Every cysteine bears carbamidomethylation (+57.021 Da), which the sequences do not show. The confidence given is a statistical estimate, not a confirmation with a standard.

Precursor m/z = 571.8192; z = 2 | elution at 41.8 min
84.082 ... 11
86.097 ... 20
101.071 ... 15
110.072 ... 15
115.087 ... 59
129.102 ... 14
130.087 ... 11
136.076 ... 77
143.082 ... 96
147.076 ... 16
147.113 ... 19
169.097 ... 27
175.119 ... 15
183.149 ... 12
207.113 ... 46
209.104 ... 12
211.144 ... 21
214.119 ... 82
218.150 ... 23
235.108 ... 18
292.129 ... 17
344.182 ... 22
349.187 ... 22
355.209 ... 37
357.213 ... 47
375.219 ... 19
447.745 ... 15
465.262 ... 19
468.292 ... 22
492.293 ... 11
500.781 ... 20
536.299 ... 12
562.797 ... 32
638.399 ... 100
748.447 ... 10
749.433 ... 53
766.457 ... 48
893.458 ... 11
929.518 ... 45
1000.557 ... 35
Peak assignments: 147.113: y1 +K; 218.150: y2 +A; 355.209: y3 +H; 468.292: y4 +L; 638.399: y6 +GL; 766.457: y7 +Q; 929.518: y8 +Y; 465.262: y8++; 1000.557: y9 +A; 500.781: y9++; 536.299: y10++ +A; 143.082: b2 +AA; 214.119: b3 +A; 129.102: y1-H2O; 130.087: y1-NH3; 749.433: y7-NH3; 375.219: y7-NH3++; 115.087: a2; 207.113: AY-CO internal; 209.104: HA internal; 235.108: AY internal; 292.129: YQ internal; 84.082: imm. K-NH3; 86.097: imm. L/I; 101.071: imm. Q; 110.072: imm. H; 136.076: imm. Y
ID: AAAYQGLLHAK [0.99]
Calculated mass: 1141.6244 Da
Share of listed intensity explained: 78%
Bond coverage: 9 of 10
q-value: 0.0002
Residues whose order the peaks leave open: G6-L7

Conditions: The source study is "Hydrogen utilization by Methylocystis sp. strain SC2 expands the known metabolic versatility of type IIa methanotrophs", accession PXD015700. Sample origin: Methylocystis hydrogenophila. Sample conditions: strain: SC2; material: cells. Proteolysis: trypsin. Data acquired on Q Exactive.